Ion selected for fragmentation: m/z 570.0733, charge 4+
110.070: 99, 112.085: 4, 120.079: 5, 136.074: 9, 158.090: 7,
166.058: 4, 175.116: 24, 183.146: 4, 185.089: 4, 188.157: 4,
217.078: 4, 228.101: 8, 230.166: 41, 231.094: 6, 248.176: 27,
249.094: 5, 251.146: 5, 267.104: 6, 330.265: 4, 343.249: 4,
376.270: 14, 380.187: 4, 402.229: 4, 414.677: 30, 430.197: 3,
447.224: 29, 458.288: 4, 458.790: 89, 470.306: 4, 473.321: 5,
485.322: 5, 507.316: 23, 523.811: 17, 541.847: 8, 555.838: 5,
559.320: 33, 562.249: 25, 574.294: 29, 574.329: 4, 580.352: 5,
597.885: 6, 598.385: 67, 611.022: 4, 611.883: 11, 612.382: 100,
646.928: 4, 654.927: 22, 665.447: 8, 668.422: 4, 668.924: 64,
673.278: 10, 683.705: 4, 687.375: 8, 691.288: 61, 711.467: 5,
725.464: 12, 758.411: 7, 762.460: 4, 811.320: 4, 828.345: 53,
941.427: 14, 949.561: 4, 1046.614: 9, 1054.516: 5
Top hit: [+229.1629]-LTDK[+229.1629]PPLLIHEDNSAR
Confidence: secure
Lower-ranked matches: none
Modifications: a TMT 6/10/11-plex tag on the N-terminus and a TMT 6/10/11-plex tag on K4
Monoisotopic mass: 2276.2894 Da
Precursor error: -11.1 ppm
Backbone bonds with an ion: 12 of 15
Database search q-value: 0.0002
Protein match: Protein Shroom2 (Shroom2, A2ALU4)
Taxon: Mus musculus
Identified fragments: y1 175.116 | y4 447.224 | y5 562.249 | y6 691.288 | y7 828.345 | y7^2 414.677 | y8 941.427 | y9 1054.516 | b1 343.249 | b3 559.320 | b4^2 458.790 | b5^2 507.316 | b6^2 555.838 | b7^2 612.382 | b8^2 668.924 | b9^2 725.464 | b12^3 611.022 | y1-17 158.090 | y4-17 430.197 | y6-18 673.278 | y7-17 811.320 | TD internal 217.078 | HE-18 internal 249.094 | IH internal 251.146 | HE internal 267.104 | IHE internal 380.187 | TDK[+229.1629] internal 574.329 | K[+229.1629]PPL internal 665.447 | immonium H 110.070 | immonium R-17 112.085 | whole tag 230.166

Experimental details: The sample analysed here came from Mus musculus. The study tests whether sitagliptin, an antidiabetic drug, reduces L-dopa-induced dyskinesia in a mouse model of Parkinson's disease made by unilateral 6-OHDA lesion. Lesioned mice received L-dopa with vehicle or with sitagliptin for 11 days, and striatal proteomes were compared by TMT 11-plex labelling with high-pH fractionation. Conditions of this sample: run type: fraction series; material: striatum; mixed conditions: vehicle + L-dopa and sitagliptin + L-dopa; fraction: fraction 09. Cleavage enzyme: trypsin. Data were collected with HCD fragmentation on Orbitrap Exploris 240.